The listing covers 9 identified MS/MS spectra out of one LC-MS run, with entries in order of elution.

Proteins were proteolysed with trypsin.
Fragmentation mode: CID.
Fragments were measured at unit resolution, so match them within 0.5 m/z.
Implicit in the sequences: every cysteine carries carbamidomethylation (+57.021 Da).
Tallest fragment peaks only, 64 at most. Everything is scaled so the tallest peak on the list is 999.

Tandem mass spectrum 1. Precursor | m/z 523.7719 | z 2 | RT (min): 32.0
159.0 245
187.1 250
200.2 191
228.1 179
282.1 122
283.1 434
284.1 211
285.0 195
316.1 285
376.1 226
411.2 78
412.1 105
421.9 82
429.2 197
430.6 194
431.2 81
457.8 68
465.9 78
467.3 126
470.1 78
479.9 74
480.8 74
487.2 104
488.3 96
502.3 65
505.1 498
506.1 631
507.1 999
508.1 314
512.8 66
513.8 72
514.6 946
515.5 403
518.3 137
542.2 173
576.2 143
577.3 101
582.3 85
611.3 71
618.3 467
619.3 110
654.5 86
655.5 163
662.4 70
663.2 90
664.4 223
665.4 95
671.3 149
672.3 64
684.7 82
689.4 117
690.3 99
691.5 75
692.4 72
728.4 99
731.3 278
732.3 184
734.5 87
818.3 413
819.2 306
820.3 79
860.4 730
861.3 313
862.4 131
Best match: SVEILEGDGK
Probability correct: 0.99
Other possibilities: -
Fragment annotation: 376.1 y4+ | 505.1 y5+ | 618.3 y6+ | 731.3 y7+ | 860.4 y8+ | 187.1 b2+ | 316.1 b3+ | 429.2 b4+ | 542.2 b5+ | 671.3 b6+ | 728.4 b7+ | 487.2 y5-H2O+ | 411.2 b4-H2O+ | 159.0 a2+ | 514.6 prec-H2O++ | 619.3 y6+ isotope | 672.3 b6+ isotope | 861.3 y8+ isotope

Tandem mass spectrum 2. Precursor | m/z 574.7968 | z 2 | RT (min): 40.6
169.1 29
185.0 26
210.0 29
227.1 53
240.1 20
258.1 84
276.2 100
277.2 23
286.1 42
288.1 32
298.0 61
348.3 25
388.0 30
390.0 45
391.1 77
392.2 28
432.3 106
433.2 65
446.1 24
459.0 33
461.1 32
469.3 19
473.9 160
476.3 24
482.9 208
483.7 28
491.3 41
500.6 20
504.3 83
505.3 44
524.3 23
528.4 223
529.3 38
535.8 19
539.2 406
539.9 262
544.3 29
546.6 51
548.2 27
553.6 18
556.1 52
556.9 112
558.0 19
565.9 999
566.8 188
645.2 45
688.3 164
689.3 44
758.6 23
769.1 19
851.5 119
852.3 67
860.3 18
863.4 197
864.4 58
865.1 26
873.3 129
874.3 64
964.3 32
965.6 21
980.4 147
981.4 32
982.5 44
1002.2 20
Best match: APEYLALDEK
Probability correct: 0.99
Other possibilities: -
Fragment annotation: 276.2 y2+ | 391.1 y3+ | 504.3 y4+ | 688.3 y6+ | 851.5 y7+ | 980.4 y8+ | 539.2 y9++ | 169.1 b2+ | 298.0 b3+ | 461.1 b4+ | 645.2 b6+ | 873.3 b8+ | 258.1 y2-H2O+ | 556.1 b5-H2O+ | 565.9 prec-H2O++ | 392.2 y3+ isotope | 689.3 y6+ isotope | 852.3 y7+ isotope | 874.3 b8+ isotope | 981.4 y8+ isotope

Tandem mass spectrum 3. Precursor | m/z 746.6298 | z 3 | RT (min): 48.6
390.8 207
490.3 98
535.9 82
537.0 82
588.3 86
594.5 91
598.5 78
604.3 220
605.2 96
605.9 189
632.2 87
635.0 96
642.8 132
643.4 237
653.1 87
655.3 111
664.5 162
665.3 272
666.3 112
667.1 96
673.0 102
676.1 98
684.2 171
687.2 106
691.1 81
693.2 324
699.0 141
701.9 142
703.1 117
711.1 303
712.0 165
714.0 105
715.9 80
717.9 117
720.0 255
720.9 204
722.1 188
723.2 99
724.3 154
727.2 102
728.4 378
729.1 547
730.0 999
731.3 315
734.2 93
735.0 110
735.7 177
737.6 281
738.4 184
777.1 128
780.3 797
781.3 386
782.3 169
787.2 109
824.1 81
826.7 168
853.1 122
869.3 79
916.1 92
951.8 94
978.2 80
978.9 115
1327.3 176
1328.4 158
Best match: MYGGGAGAGMNMGGDMPGGDYSGK
Probability correct: 0.90
Other possibilities: -
Fragment annotation: 780.3 y8+ | 693.2 y14++ | 787.2 y16++ | 537.0 b6+ | 853.1 b10+ | 1327.3 b15+ | 664.5 b15++ | 730.0 b16++ | 598.5 b14-NH3++ | 655.3 b15-H2O++ | 665.3 b8+ or y7-H2O+ | 781.3 y8+ isotope | 1328.4 b15+ isotope

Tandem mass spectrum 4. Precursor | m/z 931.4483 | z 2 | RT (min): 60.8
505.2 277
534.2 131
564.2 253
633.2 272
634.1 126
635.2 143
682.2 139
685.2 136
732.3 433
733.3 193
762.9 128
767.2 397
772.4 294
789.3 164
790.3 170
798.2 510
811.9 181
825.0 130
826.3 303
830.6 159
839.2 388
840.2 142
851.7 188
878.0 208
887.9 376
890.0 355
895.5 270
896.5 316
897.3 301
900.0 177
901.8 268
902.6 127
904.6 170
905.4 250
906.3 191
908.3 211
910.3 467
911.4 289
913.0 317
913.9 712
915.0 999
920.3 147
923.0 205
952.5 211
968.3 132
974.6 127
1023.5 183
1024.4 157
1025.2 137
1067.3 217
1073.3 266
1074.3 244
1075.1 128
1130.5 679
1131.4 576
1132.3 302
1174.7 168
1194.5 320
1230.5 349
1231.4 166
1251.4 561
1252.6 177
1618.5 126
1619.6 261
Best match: AADLYVVGYADTYTDPK
Probability correct: 0.99
Other possibilities: -
Fragment annotation: 839.2 y7+ | 910.3 y8+ | 1073.3 y9+ | 1130.5 y10+ | 534.2 b5+ | 633.2 b6+ | 732.3 b7+ | 789.3 b8+ | 952.5 b9+ | 1023.5 b10+ | 1618.5 b15+ | 634.1 b6+ isotope | 733.3 b7+ isotope | 840.2 y7+ isotope | 911.4 y8+ isotope | 1131.4 y10+ isotope

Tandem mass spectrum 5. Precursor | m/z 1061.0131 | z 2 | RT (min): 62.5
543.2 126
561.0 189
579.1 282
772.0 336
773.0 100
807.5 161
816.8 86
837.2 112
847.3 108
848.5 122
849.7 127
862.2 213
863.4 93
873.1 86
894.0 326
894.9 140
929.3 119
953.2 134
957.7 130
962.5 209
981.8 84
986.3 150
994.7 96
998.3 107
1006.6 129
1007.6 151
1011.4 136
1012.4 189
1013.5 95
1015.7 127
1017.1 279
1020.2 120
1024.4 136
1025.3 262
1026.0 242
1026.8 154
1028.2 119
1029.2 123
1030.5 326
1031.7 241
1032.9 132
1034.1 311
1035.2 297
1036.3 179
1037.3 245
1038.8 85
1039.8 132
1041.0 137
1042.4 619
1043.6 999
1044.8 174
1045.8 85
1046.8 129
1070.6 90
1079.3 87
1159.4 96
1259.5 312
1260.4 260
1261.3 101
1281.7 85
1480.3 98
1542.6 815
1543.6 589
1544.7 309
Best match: SSFDAAPADPTVDLNMQLTK
Probability correct: 0.90
Other possibilities: -
Fragment annotation: 847.3 y7+ | 962.5 y8+ | 1259.5 y11+ | 1542.6 y14+ | 772.0 y14++ | 807.5 y15++ | 579.1 b6+ | 862.2 b9+ | 1159.4 b12+ | 561.0 b6-H2O+ | 1042.4 b11-H2O+ | 863.4 b9+ isotope | 1260.4 y11+ isotope | 1543.6 y14+ isotope

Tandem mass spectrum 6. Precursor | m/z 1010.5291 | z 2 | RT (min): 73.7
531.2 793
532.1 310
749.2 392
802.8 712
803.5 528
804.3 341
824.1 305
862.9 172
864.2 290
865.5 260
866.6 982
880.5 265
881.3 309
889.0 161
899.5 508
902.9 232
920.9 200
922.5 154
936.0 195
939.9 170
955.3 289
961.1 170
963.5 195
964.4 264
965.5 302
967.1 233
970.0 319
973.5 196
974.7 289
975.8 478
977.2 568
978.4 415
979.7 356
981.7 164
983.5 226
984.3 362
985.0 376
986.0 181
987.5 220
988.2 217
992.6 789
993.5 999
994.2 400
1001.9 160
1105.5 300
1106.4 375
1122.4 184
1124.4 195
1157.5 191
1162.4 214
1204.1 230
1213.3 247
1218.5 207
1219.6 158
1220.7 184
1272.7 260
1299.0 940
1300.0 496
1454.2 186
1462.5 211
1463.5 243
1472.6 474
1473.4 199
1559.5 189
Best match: LMEAIEDLKLDSIVMGSR
Probability correct: 0.90
Other possibilities: -
Fragment annotation: 749.2 y7+ | 864.2 y8+ | 977.2 y9+ | 1105.5 y10+ | 1218.5 y11+ | 1462.5 y13+ | 824.1 y15++ | 1219.6 y11+ isotope

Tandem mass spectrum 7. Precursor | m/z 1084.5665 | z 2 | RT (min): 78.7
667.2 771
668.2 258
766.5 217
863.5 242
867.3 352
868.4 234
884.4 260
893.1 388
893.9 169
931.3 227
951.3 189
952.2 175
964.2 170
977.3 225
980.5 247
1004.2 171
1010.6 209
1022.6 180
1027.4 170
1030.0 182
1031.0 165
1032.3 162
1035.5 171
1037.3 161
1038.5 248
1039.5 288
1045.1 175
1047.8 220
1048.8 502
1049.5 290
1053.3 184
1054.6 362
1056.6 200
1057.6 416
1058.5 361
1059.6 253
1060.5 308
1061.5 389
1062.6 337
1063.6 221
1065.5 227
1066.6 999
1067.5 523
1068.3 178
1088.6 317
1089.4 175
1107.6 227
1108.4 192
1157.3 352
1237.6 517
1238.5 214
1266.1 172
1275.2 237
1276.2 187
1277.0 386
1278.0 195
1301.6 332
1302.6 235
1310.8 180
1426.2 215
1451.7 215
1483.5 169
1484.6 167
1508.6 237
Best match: VNVYELNVEQLTVSEYLR
Probability correct: 0.90
Other possibilities: -
Fragment annotation: 667.2 y5+ | 867.3 y7+ | 980.5 y8+ | 1237.6 y10+ | 931.3 b8+ | 1060.5 b9+ | 1301.6 b11+ | 668.2 y5+ isotope | 868.4 y7+ isotope | 1238.5 y10+ isotope | 1302.6 b11+ isotope

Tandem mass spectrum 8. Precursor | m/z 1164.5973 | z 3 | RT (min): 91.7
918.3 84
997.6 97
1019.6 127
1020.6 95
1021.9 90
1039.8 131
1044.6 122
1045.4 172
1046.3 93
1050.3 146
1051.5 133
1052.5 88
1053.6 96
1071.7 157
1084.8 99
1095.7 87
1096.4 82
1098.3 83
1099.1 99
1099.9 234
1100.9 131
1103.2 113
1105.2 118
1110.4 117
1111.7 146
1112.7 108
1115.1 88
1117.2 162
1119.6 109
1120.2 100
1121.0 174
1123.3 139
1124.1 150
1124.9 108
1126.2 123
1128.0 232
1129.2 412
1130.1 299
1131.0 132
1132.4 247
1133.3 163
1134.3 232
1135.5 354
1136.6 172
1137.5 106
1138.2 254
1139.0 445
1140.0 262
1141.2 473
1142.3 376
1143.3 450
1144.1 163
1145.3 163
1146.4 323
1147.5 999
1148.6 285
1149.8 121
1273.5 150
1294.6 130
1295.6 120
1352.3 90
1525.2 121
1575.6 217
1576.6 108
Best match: YRPAVPILSVVVPVLSTDSFDWTCTDETPAR
Probability correct: 0.90
Other possibilities: -
Fragment annotation: 1352.3 b24++ | 1575.6 b28++ | 997.6 b9+ or b19++

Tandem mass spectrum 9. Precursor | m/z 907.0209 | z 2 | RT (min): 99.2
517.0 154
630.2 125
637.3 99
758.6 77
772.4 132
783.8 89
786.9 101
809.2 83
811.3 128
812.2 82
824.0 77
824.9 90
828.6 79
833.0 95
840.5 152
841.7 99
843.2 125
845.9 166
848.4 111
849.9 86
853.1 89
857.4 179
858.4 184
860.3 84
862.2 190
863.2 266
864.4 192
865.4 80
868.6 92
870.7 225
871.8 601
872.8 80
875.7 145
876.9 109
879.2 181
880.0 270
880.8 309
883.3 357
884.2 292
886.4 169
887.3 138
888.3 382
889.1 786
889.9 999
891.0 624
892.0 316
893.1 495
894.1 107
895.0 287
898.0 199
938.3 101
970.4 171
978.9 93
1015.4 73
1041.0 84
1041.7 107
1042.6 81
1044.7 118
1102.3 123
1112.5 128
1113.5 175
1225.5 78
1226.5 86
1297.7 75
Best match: QAQFLLAAIQVIAEAAR
Probability correct: 0.90
Other possibilities: -
Fragment annotation: 517.0 y5+ | 630.2 y6+ | 857.4 y8+ | 970.4 y9+ | 1112.5 y11+ | 1225.5 y12+ | 772.4 b7+ | 843.2 b8+ or y16++ | 898.0 prec-H2O++